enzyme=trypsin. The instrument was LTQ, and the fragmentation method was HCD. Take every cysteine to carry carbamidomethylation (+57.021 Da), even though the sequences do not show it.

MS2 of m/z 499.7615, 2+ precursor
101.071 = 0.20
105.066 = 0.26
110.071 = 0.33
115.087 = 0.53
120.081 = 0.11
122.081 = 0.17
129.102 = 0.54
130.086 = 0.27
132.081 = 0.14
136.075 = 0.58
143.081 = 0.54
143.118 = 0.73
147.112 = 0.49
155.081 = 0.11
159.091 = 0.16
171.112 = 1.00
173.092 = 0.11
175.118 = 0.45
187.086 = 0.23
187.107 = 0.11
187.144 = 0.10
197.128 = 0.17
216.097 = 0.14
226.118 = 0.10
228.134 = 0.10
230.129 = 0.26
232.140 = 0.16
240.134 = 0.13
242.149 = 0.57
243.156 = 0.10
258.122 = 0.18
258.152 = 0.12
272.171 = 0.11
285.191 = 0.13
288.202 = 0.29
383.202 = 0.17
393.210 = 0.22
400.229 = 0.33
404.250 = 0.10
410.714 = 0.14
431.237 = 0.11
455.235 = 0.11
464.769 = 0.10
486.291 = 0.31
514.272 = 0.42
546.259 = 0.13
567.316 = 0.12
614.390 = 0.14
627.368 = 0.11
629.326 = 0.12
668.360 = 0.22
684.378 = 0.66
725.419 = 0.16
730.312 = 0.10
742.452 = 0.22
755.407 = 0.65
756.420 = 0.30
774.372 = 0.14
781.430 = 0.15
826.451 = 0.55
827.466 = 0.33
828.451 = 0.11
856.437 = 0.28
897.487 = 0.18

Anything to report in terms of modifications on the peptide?
Modifications to report: none.

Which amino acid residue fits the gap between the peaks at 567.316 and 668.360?
The difference is 101.044, which corresponds to threonine (T), residue mass 101.048.

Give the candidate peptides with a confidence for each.
#1 AATSTYSGLK: 0.99

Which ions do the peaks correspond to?
147.112,y1+
404.250,y4+
567.316,y5+
668.360,y6+
856.437,y8+
143.081,b2+
129.102,y1-H2O+
130.086,y1-NH3+
455.235,y9-H2O++
226.118,b3-H2O+
115.087,a2+
136.075,imm. Y

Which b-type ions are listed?
b2.